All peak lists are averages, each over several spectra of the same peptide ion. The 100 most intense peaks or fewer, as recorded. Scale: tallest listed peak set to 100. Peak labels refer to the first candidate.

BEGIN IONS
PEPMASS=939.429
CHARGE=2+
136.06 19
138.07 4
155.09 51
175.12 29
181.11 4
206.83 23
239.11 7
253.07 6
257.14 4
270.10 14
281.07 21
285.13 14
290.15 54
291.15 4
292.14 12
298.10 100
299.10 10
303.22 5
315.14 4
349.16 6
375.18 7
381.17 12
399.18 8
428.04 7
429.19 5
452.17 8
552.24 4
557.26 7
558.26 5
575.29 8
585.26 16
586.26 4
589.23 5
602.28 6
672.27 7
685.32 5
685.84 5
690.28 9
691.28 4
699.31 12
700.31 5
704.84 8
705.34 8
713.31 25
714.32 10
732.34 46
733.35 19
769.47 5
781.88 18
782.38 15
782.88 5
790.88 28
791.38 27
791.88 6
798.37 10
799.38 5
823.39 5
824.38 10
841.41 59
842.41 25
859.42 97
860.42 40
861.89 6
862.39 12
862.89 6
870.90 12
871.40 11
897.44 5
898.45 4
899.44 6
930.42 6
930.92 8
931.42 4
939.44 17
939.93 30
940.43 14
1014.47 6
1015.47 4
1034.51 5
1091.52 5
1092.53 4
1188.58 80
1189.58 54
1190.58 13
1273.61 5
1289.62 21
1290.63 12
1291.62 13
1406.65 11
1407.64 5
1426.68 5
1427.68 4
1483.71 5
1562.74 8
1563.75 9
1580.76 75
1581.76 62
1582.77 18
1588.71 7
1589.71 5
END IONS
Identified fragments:
- y1+, 175.12
- internal HT, 239.11
- a2+, 270.10
- y2+, 290.15
- y2+ M+1, 291.15
- internal PGH, 292.14
- b2+, 298.10
- b2+ M+1, 299.10
- b4+, 452.17
- y4+, 552.24
- b5+, 589.23
- b6-H2O+, 672.27
- b6+, 690.28
- b6+ M+1, 691.28
- y5+, 699.31
- y5+ M+1, 700.31
- y12-H2O++, 704.84
- y12-H2O++ M+1, 705.34
- y14-H2O++, 781.88
- y14-H2O++ M+1, 782.38
- y14-H2O++ M+2, 782.88
- y14++, 790.88
- y14++ M+1, 791.38
- y14++ M+2, 791.88
- y6+, 798.37
- y6+ M+1, 799.38
- y15-H2O++, 861.89
- y15-H2O++ M+1, 862.39
- y15-H2O++ M+2, 862.89
- y15++, 870.90
- y15++ M+1, 871.40
- y7+, 897.44
- y7+ M+1, 898.45
- parent-H2O++, 930.42
- parent-H2O++ M+1, 930.92
- parent-H2O++ M+2, 931.42
- parent++, 939.44
- parent++ M+1, 939.93
- parent++ M+2, 940.43
- y8+, 1034.51
- y9+, 1091.52
- y9+ M+1, 1092.53
- y10+, 1188.58
- y10+ M+1, 1189.58
- y10+ M+2, 1190.58
- y11+, 1289.62
- y11+ M+1, 1290.63
- y11+ M+2, 1291.62
- y12+, 1426.68
- y12+ M+1, 1427.68
- y13+, 1483.71
- y14-H2O+, 1562.74
- y14-H2O+ M+1, 1563.75
- y14+, 1580.76
- y14+ M+1, 1581.76
- y14+ M+2, 1582.77
- b14+, 1588.71
- b14+ M+1, 1589.71
Peptide call: HC[Carbamidomethyl]PGHTPGHVVFFDDR
ID confidence: 0.99
Mods: carbamidomethylation on C2
Formula: C83H116N26O23S
Calculated mass: 1876.8427 Da
Intensity explained: 60%
Bonds covered: 14 of 15

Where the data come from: Sample origin: Escherichia coli. Acquired with HCD fragmentation.